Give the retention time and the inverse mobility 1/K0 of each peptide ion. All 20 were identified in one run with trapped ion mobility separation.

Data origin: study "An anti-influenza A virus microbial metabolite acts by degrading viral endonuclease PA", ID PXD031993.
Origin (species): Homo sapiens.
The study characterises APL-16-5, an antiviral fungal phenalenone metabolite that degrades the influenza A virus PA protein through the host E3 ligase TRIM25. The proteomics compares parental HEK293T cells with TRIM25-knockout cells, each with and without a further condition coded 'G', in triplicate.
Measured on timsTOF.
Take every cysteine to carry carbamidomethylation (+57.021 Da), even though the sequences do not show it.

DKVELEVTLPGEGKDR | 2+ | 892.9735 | 38.6 min | 1.143
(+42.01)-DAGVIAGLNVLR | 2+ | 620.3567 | 68.0 min | 0.950
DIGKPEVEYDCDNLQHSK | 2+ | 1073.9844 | 23.8 min | 1.313
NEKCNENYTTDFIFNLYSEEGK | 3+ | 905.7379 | 69.4 min | 0.985
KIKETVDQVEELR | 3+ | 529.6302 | 22.4 min | 0.847
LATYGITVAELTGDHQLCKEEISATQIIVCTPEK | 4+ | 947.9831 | 71.9 min | 1.167
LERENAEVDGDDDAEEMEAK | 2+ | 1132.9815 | 18.2 min | 1.197
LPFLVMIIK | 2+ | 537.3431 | 84.3 min | 0.874
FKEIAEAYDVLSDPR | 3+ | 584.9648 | 51.2 min | 0.856
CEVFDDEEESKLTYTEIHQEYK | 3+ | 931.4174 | 42.7 min | 1.116
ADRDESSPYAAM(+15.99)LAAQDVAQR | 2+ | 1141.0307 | 34.1 min | 1.249
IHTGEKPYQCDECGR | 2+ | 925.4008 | 7.2 min | 1.099
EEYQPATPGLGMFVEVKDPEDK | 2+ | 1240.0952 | 61.3 min | 1.301
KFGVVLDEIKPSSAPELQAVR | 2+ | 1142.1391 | 53.8 min | 1.304
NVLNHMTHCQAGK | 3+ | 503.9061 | 8.7 min | 0.774
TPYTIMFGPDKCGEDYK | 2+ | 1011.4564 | 45.7 min | 1.239
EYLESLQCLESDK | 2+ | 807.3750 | 50.4 min | 1.062
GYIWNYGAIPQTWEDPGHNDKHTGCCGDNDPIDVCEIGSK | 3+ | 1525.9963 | 63.9 min | 1.212
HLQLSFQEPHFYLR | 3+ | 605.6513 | 55.4 min | 0.917
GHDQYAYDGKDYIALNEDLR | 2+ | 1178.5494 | 42.0 min | 1.274